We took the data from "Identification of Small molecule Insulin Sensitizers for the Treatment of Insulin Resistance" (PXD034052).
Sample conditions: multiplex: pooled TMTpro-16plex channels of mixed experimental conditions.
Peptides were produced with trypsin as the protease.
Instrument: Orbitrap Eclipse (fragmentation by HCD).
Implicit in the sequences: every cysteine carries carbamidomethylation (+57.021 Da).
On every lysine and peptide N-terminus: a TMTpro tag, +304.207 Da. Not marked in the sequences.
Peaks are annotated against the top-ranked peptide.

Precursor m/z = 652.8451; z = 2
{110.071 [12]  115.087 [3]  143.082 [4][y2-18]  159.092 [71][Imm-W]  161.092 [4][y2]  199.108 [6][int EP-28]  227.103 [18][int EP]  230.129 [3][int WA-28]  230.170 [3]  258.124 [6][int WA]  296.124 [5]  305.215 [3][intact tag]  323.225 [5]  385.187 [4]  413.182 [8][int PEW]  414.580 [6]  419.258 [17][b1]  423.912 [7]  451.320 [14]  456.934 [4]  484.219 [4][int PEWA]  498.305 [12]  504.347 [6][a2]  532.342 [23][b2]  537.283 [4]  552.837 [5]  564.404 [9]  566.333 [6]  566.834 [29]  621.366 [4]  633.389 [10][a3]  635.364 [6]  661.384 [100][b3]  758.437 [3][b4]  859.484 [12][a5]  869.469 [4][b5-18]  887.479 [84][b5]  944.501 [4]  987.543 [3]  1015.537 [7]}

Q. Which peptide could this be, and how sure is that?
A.
1. NLEPEWAAA	0.99

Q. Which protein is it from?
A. Protein disulfide-isomerase A6 (Pdia6, Q922R8), residues 195 to 203.

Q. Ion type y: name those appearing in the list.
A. y2.